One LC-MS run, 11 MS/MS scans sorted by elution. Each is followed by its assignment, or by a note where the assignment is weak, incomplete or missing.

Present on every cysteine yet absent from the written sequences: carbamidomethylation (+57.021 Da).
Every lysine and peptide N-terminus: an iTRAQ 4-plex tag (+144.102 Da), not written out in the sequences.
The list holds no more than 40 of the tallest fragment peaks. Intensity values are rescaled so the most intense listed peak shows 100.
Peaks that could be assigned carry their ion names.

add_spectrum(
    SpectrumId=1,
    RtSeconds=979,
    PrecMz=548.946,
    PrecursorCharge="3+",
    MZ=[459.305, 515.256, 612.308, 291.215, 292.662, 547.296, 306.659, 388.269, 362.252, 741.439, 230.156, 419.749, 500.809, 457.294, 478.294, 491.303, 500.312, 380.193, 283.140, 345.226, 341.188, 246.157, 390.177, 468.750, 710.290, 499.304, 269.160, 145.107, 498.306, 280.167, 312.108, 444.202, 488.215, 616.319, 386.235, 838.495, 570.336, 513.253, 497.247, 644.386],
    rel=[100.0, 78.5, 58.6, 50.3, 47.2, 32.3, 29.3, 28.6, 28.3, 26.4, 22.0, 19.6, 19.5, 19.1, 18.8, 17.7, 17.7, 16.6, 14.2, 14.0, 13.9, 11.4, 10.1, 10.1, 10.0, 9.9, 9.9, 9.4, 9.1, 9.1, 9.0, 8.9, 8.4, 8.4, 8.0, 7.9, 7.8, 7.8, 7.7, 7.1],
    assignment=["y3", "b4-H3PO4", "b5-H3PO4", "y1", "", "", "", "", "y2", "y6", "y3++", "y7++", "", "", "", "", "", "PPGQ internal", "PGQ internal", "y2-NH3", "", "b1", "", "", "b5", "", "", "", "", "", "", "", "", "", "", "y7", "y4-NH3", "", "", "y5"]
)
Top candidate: TEGT(+79.97)PPPPGQPAK
Conf.: very high
Not ruled out: none found

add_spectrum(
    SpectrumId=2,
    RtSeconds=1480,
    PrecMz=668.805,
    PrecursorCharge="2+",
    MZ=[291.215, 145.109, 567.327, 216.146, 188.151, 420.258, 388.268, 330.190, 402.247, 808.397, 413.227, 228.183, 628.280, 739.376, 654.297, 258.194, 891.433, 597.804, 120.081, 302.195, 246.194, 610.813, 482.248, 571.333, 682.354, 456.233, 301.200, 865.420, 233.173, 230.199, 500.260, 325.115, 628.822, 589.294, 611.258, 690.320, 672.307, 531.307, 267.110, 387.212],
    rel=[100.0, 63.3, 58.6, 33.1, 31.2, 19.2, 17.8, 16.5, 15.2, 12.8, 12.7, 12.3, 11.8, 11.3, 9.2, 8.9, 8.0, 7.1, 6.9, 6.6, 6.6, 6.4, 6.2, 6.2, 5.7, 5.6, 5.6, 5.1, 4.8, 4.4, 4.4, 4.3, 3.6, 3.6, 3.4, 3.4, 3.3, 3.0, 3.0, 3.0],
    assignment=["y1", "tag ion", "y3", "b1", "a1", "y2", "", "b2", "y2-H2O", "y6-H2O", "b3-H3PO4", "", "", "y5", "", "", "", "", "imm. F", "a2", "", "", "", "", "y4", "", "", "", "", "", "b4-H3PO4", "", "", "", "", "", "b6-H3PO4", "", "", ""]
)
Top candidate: ANT(+79.97)SGDFEK
Conf.: low
Not ruled out: ANTS(+79.97)GDFEK [low]
The doubt is over which residue is modified.

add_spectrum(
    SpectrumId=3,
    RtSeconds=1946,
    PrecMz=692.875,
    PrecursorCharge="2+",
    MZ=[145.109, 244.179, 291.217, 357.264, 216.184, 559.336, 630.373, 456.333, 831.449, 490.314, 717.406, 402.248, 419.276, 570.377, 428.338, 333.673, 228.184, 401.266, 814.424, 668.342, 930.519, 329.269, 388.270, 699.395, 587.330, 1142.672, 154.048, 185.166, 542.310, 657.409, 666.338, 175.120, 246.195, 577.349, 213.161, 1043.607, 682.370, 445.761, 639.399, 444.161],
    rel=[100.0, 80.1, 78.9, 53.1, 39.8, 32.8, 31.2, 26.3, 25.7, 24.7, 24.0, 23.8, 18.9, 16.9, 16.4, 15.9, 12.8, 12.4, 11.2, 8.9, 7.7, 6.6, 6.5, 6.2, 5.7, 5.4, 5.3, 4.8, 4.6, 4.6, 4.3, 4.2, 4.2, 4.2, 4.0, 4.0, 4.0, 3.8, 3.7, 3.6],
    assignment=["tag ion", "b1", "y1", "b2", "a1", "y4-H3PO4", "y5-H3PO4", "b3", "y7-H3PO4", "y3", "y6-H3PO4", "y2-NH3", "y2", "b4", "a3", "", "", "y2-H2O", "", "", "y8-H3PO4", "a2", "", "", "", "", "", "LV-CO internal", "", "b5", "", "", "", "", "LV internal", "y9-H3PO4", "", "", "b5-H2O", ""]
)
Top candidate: VLVNSAS(+79.97)AQK
Conf.: very high
Not ruled out: none found

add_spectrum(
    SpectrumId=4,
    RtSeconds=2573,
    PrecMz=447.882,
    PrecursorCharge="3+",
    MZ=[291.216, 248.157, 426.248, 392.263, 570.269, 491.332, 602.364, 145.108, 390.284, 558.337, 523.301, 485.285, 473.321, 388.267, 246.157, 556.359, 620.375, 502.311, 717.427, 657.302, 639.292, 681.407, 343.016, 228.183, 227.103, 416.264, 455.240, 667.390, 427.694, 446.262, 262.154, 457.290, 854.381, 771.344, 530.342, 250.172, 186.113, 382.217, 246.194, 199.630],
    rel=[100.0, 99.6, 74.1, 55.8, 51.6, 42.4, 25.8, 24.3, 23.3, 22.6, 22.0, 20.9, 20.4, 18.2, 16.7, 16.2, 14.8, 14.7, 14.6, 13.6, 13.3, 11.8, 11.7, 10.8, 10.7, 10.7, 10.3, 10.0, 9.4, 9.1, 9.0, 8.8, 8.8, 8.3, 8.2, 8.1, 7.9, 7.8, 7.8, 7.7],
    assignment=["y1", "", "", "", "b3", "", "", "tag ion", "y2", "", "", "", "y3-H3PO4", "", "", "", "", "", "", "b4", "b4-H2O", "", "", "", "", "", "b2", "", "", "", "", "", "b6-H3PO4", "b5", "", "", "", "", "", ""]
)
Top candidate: FYDSNT(+79.97)VK
Conf.: high
Not ruled out: none found

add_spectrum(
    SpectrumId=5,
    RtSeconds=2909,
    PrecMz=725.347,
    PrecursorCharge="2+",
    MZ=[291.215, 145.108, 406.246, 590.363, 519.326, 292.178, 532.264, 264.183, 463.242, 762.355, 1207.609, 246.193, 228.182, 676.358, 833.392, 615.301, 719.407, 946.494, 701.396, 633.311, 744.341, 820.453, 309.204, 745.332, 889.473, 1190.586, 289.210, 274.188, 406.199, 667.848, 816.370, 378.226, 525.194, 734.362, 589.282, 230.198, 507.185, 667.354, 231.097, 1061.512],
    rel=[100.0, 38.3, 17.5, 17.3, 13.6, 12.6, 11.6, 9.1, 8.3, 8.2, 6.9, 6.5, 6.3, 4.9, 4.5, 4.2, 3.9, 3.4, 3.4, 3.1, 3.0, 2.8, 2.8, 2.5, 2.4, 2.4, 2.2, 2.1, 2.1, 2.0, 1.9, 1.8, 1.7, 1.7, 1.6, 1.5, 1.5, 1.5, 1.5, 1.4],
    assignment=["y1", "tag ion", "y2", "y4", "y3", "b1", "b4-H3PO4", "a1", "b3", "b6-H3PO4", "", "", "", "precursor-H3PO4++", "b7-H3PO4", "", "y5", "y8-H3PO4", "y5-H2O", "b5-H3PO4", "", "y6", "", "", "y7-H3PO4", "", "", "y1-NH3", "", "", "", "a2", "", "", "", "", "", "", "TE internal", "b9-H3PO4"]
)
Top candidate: FNGS(+79.97)TEALDK
Conf.: very high
Not ruled out: none found

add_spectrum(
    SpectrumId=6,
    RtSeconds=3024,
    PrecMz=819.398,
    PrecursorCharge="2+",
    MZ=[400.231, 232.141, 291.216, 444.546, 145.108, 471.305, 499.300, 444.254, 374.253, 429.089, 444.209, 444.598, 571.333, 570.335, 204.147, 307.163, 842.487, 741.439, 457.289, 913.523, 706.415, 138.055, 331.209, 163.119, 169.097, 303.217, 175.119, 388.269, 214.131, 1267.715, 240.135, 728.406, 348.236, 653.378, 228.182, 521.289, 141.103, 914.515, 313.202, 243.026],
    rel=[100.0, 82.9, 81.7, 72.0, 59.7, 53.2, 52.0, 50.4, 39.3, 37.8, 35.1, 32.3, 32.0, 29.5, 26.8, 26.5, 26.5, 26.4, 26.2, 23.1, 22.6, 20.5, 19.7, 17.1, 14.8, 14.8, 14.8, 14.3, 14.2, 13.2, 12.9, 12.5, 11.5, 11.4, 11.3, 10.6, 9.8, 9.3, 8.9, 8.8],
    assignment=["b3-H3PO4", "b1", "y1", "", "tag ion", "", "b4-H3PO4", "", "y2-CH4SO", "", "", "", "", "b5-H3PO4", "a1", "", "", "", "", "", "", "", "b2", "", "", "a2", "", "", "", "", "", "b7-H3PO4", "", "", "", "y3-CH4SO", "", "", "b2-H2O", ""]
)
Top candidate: SVS(+79.97)VATGLNM(+15.99)M(+15.99)K
Conf.: very high
Not ruled out: none found

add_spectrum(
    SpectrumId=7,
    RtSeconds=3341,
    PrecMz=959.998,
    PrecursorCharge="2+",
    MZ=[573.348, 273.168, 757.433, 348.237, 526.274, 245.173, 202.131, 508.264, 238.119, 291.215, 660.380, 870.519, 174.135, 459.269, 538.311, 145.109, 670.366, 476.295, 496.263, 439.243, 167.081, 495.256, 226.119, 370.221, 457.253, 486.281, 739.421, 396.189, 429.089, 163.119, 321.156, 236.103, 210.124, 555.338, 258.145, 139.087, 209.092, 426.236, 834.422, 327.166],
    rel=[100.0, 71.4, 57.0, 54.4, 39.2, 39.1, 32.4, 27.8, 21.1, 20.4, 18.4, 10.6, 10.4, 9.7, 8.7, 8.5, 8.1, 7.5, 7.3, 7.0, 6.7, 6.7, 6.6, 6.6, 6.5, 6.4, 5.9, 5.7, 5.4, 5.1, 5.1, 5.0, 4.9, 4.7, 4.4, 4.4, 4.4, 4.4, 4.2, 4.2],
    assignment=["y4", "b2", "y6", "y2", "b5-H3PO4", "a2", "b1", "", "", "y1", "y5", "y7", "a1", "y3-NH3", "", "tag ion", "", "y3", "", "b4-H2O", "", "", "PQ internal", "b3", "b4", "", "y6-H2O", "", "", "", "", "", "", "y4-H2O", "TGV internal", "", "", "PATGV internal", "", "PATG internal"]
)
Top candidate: GAPSS(+79.97)PATGVLPSPQGK
Conf.: high
Not ruled out: none found

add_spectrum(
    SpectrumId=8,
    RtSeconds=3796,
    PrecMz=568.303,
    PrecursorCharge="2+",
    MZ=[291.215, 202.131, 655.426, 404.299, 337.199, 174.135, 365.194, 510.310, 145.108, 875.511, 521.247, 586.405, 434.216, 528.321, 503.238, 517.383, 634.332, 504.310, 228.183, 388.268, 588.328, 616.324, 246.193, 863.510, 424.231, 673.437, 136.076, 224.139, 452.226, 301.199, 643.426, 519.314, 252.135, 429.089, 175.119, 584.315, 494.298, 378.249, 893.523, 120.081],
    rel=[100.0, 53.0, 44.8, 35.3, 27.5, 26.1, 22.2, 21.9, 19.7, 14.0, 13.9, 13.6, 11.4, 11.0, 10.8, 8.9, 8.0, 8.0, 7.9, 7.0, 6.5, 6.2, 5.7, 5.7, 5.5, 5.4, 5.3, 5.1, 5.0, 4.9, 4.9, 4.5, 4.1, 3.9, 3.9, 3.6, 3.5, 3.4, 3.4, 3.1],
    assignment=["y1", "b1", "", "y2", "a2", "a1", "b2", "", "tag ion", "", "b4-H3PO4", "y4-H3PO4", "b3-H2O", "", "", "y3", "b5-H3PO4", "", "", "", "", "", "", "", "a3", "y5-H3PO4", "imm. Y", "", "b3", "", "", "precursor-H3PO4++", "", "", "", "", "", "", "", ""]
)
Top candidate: GYSS(+79.97)LLK
Conf.: high
Not ruled out: none found

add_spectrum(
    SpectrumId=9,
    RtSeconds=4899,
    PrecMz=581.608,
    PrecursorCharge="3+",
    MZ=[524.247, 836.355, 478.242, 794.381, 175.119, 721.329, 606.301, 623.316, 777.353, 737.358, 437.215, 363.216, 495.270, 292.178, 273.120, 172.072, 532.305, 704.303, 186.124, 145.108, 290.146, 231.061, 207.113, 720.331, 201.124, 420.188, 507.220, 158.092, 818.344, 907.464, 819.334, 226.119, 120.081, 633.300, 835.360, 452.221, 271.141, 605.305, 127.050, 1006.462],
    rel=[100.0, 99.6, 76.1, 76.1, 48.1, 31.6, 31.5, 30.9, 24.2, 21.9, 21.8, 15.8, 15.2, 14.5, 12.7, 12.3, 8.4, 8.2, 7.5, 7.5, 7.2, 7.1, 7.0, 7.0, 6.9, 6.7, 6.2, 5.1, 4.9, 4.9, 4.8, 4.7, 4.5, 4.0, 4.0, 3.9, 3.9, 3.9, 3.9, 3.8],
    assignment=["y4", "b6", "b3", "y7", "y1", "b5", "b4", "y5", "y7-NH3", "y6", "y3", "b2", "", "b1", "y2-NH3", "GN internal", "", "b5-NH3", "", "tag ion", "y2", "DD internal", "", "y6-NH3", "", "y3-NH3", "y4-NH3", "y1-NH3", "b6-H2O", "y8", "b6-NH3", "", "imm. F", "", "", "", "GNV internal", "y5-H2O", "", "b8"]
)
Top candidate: FADQDDIGNVSFDR
Conf.: very high
Not ruled out: none found

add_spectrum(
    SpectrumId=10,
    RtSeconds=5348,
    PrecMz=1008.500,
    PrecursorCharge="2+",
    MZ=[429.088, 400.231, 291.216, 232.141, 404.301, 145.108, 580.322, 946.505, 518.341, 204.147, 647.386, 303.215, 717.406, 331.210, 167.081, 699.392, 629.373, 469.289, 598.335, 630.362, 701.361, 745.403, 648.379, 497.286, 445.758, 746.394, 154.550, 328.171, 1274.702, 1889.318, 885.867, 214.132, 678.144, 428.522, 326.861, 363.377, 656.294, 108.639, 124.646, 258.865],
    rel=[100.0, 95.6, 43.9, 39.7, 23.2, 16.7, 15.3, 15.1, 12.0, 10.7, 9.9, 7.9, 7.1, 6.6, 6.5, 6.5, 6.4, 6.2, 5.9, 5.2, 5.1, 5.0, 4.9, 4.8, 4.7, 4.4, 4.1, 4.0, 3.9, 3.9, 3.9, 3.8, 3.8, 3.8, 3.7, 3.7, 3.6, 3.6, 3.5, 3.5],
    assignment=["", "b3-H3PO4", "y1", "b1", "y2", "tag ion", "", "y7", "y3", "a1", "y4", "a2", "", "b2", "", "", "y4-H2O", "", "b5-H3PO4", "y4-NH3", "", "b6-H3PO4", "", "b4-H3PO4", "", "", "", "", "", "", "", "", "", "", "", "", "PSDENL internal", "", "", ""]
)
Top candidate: SVS(+79.97)PTFLNPSDENLK
Conf.: very high
Not ruled out: none found

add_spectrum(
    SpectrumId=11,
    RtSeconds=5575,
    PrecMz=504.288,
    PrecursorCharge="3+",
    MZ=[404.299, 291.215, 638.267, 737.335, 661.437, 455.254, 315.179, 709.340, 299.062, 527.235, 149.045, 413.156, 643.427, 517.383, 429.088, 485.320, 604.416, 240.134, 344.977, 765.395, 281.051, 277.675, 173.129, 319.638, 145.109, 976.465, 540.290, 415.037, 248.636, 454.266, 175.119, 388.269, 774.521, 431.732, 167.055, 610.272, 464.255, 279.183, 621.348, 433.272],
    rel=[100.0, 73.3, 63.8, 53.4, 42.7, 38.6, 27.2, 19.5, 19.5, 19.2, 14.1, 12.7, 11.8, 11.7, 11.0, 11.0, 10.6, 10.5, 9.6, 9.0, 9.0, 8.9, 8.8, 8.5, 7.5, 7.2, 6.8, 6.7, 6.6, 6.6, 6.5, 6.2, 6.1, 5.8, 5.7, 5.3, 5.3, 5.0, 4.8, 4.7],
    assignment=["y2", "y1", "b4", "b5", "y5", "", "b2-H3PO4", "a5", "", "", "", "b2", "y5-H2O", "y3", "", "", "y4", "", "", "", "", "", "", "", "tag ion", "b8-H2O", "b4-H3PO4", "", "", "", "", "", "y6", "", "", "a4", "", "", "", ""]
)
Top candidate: TS(+79.97)PQVLGSILK
Conf.: high
Not ruled out: T(+79.97)SPQVLGSILK [very low]
The doubt is over which residue is modified.

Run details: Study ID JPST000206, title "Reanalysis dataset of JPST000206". Organism(s): Homo sapiens. Quantitative phosphoproteomics comparing a metastatic clone of the colorectal cancer cell line HCT116 with its non-metastatic parent clone. Conditions of this sample: strain: HCT116; material: cells; extract: IMAC phosphopeptide enrichment; itraq mix: metastatic clone (116, 117) and non-metastatic parent clone (114, 115). Proteins were cut into peptides with trypsin. Acquisition was done on LTQ Orbitrap Velos.